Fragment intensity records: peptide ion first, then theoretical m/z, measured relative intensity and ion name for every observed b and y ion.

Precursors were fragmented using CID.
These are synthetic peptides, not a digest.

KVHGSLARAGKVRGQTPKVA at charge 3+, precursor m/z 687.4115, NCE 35
228.171 11 "b2"
255.145 8 "b5^2"
258.163 18 "y5^2"
317.218 17 "y3"
322.192 6 "y6^2"
347.206 43 "b7^2"
365.230 60 "b3"
414.271 114 "y4"
422.251 14 "b4"
425.256 6 "b8^2"
478.288 8 "y9^2"
489.286 34 "b10^2"
509.283 13 "b5"
515.319 52 "y5"
542.335 11 "y10^2"
553.333 50 "b11^2"
622.367 59 "b6"
680.918 161 "b13^2"
693.404 10 "b7"
700.399 43 "y7"
709.429 18 "b14^2"
719.934 25 "y14^2"
773.458 49 "b15^2"
776.476 59 "y15^2"
819.992 109 "y16^2"
823.982 184 "b16^2"
848.502 780 "y17^2"
849.505 100 "b8"
856.500 16 "y8"
872.508 351 "b17^2"
917.032 999 "y18^2"
920.542 7 "b9"
936.556 629 "b18^2"
966.566 278 "y19^2"
977.564 10 "b10"
1211.722 16 "y12"

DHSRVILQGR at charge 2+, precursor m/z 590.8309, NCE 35
175.119 11 "y1"
232.140 7 "y2"
253.093 17 "b2"
298.151 2 "b5^2"
340.125 4 "b3"
343.221 10 "y6^2"
360.199 25 "y3"
411.235 12 "b7^2"
421.272 14 "y7^2"
464.788 29 "y8^2"
473.283 21 "y4"
475.264 101 "b8^2"
496.226 21 "b4"
533.317 999 "y9^2"
586.367 3 "y5"
595.295 3 "b5"
685.436 38 "y6"
708.379 19 "b6"
821.463 21 "b7"
841.537 5 "y7"
928.569 3 "y8"
949.521 10 "b8"
1006.543 19 "b9"
1065.628 1 "y9"

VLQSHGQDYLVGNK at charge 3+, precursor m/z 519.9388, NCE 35
209.126 7 "y4^2"
213.160 109 "b2"
261.156 10 "y2"
265.668 18 "y5^2"
283.158 12 "b5^2"
311.669 12 "b6^2"
318.177 139 "y3"
341.218 27 "b3"
347.200 18 "y6^2"
375.698 41 "b7^2"
417.246 365 "y4"
428.250 15 "b4"
433.212 38 "b8^2"
497.254 43 "y9^2"
514.743 28 "b9^2"
530.330 177 "y5"
565.783 55 "y10^2"
571.285 162 "b10^2"
609.299 195 "y11^2"
622.331 73 "b6"
649.330 23 "b12^2"
673.328 999 "y12^2"
693.393 55 "y6"
729.870 182 "y13^2"
750.389 15 "b7"
808.420 49 "y7"
865.416 27 "b8"
936.479 1 "y8"
993.500 7 "y9"
1028.480 32 "b9"
1141.564 11 "b10"

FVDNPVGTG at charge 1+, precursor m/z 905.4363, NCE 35
333.177 3 "y4"
362.171 9 "b3"
430.230 468 "y5"
476.214 90 "b4"
544.273 87 "y6"
573.267 116 "b5"
659.299 34 "y7"
672.335 472 "b6"
729.357 351 "b7"
758.368 3 "y8"
830.404 999 "b8"

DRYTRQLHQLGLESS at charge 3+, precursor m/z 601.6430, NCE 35
193.082 62 "y2"
218.103 2 "b3^2"
272.135 5 "b2"
322.124 24 "y3"
346.677 8 "b5^2"
410.707 14 "b6^2"
435.199 11 "b3"
435.209 11 "y4"
467.249 51 "b7^2"
492.230 44 "y5"
492.261 44 "y9^2"
535.778 324 "b8^2"
536.246 324 "b4"
599.807 1 "b9^2"
605.314 1 "y6"
656.349 262 "b10^2"
684.860 250 "b11^2"
684.865 250 "y12^2"
692.347 3 "b5"
733.373 58 "y7"
741.402 917 "b12^2"
766.397 9 "y13^2"
805.924 999 "b13^2"
820.406 4 "b6"
844.447 3 "y14^2"
849.440 141 "b14^2"
870.432 16 "y8"
933.490 1 "b7"
983.516 3 "y9"
1070.549 1 "b8"
1111.574 1 "y10"

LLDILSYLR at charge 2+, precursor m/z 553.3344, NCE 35
175.119 29 "y1"
227.175 234 "b2"
269.653 1 "y4^2"
288.203 75 "y2"
326.195 1 "y5^2"
342.202 325 "b3"
440.250 12 "y7^2"
451.266 244 "y3"
455.286 386 "b4"
496.792 17 "y8^2"
538.298 787 "y4"
568.370 295 "b5"
651.382 745 "y5"
655.403 136 "b6"
764.466 189 "y6"
818.466 38 "b7"
879.493 999 "y7"
931.550 47 "b8"
992.578 32 "y8"

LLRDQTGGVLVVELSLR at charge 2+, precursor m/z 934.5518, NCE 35
288.203 61 "y2"
375.235 99 "y3"
383.277 205 "b3"
421.230 67 "b8^2"
470.764 105 "b9^2"
488.319 466 "y4"
498.303 494 "b4"
514.329 115 "y9^2"
527.306 101 "b10^2"
571.351 148 "y11^2"
617.362 436 "y5"
626.362 203 "b5"
626.375 203 "b12^2"
716.430 437 "y6"
727.410 345 "b6"
743.417 124 "y14^2"
747.438 256 "b14^2"
784.431 600 "b7"
790.954 775 "b15^2"
815.499 559 "y7"
821.468 729 "y15^2"
841.453 357 "b8"
847.496 384 "b16^2"
928.583 154 "y8"
940.521 202 "b9"
1027.651 135 "y9"
1053.605 465 "b10"
1084.672 428 "y10"
1141.694 512 "y11"
1152.674 486 "b11"
1242.742 431 "y12"
1251.742 581 "b12"
1370.800 773 "y13"
1380.785 999 "b13"
1485.827 318 "y14"
1493.869 173 "b14"
1580.901 100 "b15"
1641.928 16 "y15"
1693.985 500 "b16"
1755.012 13 "y16"

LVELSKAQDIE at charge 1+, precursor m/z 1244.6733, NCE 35
376.171 3 "y3"
455.286 38 "b4"
504.230 3 "y4"
542.318 97 "b5"
575.267 6 "y5"
670.413 158 "b6"
703.362 83 "y6"
741.451 364 "b7"
790.394 132 "y7"
869.509 328 "b8"
903.478 107 "y8"
984.536 617 "b9"
1032.521 133 "y9"
1097.620 999 "b10"
1131.589 12 "y10"